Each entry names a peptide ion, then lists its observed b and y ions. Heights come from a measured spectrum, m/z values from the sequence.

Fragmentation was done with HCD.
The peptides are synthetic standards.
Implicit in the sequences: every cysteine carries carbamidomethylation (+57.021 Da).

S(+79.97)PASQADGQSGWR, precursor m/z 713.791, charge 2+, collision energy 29
175.1190 [50] [y1] 265.0584 [110] [b2] 336.0955 [220] [b3] 361.1983 [20] [y2] 418.2197 [50] [y3] 423.1275 [40] [b4] 502.7309 [10] [y9²⁺] 505.2518 [110] [y4]
546.2469 [60] [y10²⁺] 630.2918 [140] [y12²⁺] 633.3104 [30] [y5] 690.3318 [250] [y6] 805.3588 [240] [y7] 876.3959 [380] [y8] 1004.4544 [200] [y9] 1091.4865 [1000] [y10]
1162.5236 [60] [y11]

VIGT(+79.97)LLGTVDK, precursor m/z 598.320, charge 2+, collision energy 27
147.1128 [40] [y1] 213.1598 [440] [b2] 262.1397 [90] [y2] 270.1812 [80] [b3] 361.2082 [40] [y3] 462.2558 [30] [y4] 519.2773 [330] [y5] 548.7861 [260] [y10²⁺]
564.2793 [40] [b5] 632.3614 [370] [y6] 745.4454 [190] [y7] 926.4594 [40] [y8] 983.4809 [1000] [y9] 1096.5649 [80] [y10]

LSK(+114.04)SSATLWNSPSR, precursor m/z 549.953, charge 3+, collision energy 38
175.1190 [200] [y1] 180.1055 [30] [y3²⁺] 201.1234 [90] [b2] 222.1343 [30] [b3²⁺] 262.1510 [40] [y2] 359.2037 [320] [y3] 443.2613 [40] [b3] 446.2358 [470] [y4]
530.2933 [40] [b4] 560.2787 [1000] [y5] 688.3624 [80] [b6] 746.3580 [780] [y6] 789.4101 [120] [b7] 859.4421 [100] [y7] 902.4942 [70] [b8] 960.4897 [50] [y8]
1205.5909 [30] [y11]